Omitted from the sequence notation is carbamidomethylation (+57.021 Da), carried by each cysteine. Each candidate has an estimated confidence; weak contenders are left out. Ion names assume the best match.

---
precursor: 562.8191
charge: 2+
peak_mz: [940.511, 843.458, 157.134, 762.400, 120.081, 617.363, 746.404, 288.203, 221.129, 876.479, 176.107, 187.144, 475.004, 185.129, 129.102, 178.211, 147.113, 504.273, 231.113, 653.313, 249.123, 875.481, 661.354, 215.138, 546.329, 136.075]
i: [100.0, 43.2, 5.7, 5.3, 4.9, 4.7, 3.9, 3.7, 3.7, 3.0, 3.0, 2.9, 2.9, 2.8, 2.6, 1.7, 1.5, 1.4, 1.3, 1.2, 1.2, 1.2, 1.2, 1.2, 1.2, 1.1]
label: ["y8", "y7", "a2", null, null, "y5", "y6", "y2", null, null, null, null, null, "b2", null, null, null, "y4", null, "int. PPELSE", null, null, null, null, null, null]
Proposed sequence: ALPPELSELR (confidence 99%)
PTMs: none
Theoretical neutral mass: 1123.6237 Da
Error: -0.1 ppm
Explained intensity: 81%
Bond coverage: 6 of 9
Precursor neutral mass: 1123.624 Da
Order not fixed by the main ion series: A1-L2, S7-E8, L9-R10

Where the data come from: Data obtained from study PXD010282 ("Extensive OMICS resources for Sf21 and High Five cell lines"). Species in the dataset: Spodoptera frugiperda and Trichoplusia ni. Conditions of this sample: strain: High Five; material: cells; extract: tryptic peptides, high pH reversed-phase prefractionated; method: MaxQuant Andromeda peak list, HCD FTMS. The protein sample was treated with trypsin for digestion. Multiply charged fragments may be listed at their singly charged m/z, since the data were charge-deconvoluted.